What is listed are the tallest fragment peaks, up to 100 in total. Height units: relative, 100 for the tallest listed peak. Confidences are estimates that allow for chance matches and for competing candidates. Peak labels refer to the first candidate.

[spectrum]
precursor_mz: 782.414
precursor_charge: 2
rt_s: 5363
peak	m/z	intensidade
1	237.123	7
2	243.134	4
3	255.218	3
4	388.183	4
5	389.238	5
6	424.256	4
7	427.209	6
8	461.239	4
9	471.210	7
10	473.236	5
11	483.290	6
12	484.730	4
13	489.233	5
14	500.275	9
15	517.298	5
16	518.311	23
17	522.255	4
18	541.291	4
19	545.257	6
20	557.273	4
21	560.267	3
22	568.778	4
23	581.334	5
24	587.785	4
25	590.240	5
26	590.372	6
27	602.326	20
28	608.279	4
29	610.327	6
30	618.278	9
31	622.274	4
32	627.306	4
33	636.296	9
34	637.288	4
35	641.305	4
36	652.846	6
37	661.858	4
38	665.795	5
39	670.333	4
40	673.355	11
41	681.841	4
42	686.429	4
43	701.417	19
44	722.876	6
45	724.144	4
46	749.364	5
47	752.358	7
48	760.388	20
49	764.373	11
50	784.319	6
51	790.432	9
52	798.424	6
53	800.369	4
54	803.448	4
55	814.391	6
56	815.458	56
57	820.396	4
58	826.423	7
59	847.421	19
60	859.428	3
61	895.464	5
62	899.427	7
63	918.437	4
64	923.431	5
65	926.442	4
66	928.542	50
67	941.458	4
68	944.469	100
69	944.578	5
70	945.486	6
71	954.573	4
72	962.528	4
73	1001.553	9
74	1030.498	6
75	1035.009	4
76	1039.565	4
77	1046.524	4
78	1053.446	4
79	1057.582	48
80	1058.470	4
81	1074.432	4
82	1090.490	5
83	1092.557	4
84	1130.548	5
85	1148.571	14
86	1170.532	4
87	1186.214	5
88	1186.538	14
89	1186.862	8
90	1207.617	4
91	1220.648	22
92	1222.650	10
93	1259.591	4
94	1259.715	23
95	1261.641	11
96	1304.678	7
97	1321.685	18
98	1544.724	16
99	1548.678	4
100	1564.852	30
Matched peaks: y3 +LEK at 389.24, y4 +Q at 517.30, y6 +AL at 701.42, y7 +N at 815.46, y8 +L at 928.54, y9 +E at 1057.58, y10 +Y at 1220.65, y11 +T at 1321.69, b2 +EL at 243.13, b5 +TYE at 636.30, b6 +L at 749.36, y4-17 at 500.28, y7-17 at 798.42, y9-18 at 1039.57, y11-17 at 1304.68, y11-17^2 at 652.85, b4-18 at 489.23, b5-18 at 618.28, b9-17 at 1030.50
Peptide: ELTYELNALQLEK
Confidence: very strong
PTMs: none
Formula: C70H114N16O24
Matched intensity: 31%
Cleavages seen: 8 of 12
From protein: Isoform 3 of Dystonin (DST, Q03001-3)
Protein positions: 1384-1396
Organism: Homo sapiens

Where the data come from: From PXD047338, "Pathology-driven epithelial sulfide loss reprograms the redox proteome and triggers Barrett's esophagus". The biological material was derived from Homo sapiens. The sample: material: esophageal biopsy. Digestion enzyme: trypsin. MS/MS acquired on timsTOF Pro 2.